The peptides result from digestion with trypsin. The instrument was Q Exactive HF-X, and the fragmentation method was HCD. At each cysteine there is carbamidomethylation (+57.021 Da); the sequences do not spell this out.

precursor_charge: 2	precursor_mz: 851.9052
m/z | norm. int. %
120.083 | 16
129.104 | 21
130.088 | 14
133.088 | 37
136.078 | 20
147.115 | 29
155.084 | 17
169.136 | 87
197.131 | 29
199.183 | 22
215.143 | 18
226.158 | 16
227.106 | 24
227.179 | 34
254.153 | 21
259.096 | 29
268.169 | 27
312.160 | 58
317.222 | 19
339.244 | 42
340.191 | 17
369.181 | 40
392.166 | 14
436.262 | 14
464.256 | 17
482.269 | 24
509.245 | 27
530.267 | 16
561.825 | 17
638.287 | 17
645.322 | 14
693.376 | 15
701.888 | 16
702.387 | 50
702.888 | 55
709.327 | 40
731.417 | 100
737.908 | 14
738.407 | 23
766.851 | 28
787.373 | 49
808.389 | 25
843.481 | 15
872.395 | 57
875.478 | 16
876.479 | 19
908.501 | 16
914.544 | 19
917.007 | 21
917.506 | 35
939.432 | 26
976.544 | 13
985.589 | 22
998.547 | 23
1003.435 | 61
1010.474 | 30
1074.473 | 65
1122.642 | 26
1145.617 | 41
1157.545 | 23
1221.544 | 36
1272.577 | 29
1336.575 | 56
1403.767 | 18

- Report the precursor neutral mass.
  Evaluating 2 × (m/z − 1.00728) gives 1701.796 Da.

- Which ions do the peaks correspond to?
  147.115 is y1, 509.245 is y5, 638.287 is y6, 709.327 is y7, 872.395 is y8, 1003.435 is y9, 1074.473 is y10, 1221.544 is y11, 1336.575 is y12, 766.851 is y14(2+), 268.169 is b3, 482.269 is b5, 129.104 is y1-H2O, 130.088 is y1-NH3, 808.389 is y8-CH4SO, 939.432 is y9-CH4SO, 1010.474 is y10-CH4SO, 1157.545 is y11-CH4SO, 1272.577 is y12-CH4SO, 464.256 is b5-H2O, 254.153 is int. GPV, 312.160 is int. PVD, 369.181 is int. GPVD, 530.267 is int. PVDFA, 120.083 is F immonium, 136.078 is Y immonium

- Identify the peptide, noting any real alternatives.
  LGPVDFAMYAESM[Oxidation]GAK
Chance of being right: 99%